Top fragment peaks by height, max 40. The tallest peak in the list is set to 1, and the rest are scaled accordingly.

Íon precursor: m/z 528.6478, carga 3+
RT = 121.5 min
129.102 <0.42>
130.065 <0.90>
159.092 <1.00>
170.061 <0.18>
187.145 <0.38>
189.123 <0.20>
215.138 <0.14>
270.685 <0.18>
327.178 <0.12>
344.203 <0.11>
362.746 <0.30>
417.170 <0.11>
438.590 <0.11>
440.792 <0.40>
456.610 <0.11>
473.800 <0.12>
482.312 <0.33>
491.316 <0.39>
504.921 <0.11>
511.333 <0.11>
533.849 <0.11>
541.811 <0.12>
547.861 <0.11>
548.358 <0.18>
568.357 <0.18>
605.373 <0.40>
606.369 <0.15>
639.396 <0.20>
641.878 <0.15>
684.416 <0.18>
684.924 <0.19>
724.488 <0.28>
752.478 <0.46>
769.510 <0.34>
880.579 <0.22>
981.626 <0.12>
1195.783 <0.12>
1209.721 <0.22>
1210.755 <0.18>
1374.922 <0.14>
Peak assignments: 159.092 [W immonium], 187.145 [internal TI-CO], 189.123 [y2], 215.138 [internal TI], 327.178 [b3], 440.792 [b8++], 482.312 [b9-H2O++], 491.316 [b9++], 547.861 [b10++], 568.357 [b5], 605.373 [b11++], 639.396 [b6], 724.488 [a7], 752.478 [b7], 880.579 [b8], 981.626 [b9], 1209.721 [b11]
Plausible peptides: {"(+42.01)-AGRKLALKTIDWVA": "99%"}
Formula: C73H122N20O19
Calculated monoisotopic mass: 1582.9195 Da
Precursor error: +1.3 ppm
Backbone bonds with an ion: 9 of 13
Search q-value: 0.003
Source protein: ATP synthase peripheral stalk subunit d, mitochondrial (ATP5PD, O75947)
Precursor neutral mass: 1582.922 Da
Order taken from the database: A1-R3, K4-L5, V13-A14

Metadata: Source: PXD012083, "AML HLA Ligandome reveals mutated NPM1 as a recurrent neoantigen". The sample comes from Homo sapiens. Conditions of this sample: material: peripheral blood mononuclear cells; clinical group: acute myeloid leukemia; extract: HLA-bound peptides (immunoprecipitation). The samples were not digested with a protease. For these spectra the fragmentation method was HCD.